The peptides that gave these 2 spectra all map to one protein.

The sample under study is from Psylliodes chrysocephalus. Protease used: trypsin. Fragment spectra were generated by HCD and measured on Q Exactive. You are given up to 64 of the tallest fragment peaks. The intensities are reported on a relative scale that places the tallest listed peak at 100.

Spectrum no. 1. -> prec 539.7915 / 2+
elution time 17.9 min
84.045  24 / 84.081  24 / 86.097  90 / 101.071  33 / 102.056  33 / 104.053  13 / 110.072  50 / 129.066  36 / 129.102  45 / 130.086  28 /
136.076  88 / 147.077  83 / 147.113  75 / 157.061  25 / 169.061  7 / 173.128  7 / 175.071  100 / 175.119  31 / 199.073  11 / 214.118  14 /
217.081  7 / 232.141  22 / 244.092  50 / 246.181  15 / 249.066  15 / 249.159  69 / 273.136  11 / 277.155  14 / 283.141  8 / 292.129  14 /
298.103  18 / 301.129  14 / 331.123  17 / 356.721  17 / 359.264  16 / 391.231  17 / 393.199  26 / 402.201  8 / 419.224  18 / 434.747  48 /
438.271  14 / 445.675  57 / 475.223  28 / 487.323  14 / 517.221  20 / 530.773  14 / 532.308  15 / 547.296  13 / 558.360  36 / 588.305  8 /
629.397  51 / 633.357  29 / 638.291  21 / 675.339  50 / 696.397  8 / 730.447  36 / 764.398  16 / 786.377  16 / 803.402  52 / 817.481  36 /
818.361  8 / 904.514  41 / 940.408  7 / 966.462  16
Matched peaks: y1 (147.113), y2 (246.181), y3 (359.264), y4 (487.323), y5 (558.360), y6 (629.397), y7 (730.447), y8 (817.481), y9 (904.514), b2 (175.071), y1-H2O (129.102), y1-NH3 (130.086), y7-H2O++ (356.721), b2-H2O (157.061), b3-H2O (244.092), b4-H2O (331.123), a2 (147.077), Imm-Q-NH3 (84.045), Imm-K-NH3 (84.081), Imm-L/I (86.097), Imm-Q (101.071)
First choice: SSSSTAAQLVK
Confidence in the match: 99%

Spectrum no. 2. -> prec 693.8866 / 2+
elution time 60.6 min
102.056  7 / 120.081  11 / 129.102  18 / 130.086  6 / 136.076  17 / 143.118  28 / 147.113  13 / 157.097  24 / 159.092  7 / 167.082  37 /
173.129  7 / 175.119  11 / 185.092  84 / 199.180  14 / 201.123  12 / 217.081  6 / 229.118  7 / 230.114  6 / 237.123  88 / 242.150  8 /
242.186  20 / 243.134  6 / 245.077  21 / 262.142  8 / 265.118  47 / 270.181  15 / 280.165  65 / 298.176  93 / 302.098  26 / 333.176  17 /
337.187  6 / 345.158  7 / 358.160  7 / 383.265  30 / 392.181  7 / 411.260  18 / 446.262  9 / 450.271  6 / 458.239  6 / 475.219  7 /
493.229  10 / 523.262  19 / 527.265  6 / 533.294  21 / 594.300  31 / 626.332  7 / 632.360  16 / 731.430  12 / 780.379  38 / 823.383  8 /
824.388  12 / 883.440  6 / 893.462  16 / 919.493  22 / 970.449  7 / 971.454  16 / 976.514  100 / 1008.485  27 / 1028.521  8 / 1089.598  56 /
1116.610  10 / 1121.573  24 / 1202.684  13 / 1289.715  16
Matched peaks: y1 (147.113), y2 (262.142), y3 (333.176), y4 (446.262), y5 (533.294), y6 (632.360), y7 (731.430), y9 (919.493), y10 (976.514), y11 (1089.598), y12 (1202.684), y13 (1289.715), b2 (185.092), b3 (298.176), b4 (411.260), y1-H2O (129.102), y1-NH3 (130.086), b2-H2O (167.082), b3-H2O (280.165), b5-H2O (450.271), a2 (157.097), a3 (270.181), a4 (383.265), SI-CO internal (173.129), SI internal (201.123), GGMV internal (345.158)
First choice: PSIIGGMVVSIADK
Confidence in the match: 99%

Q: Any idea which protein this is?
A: Oligomycin sensitivity conferral protein (PSYICH_LOCUS4849, A0A9P0CPJ2).

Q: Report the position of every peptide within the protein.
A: SSSSTAAQLVK (14-24), PSIIGGMVVSIADK (175-188).

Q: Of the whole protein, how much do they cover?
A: 12% (25 of 209 residues).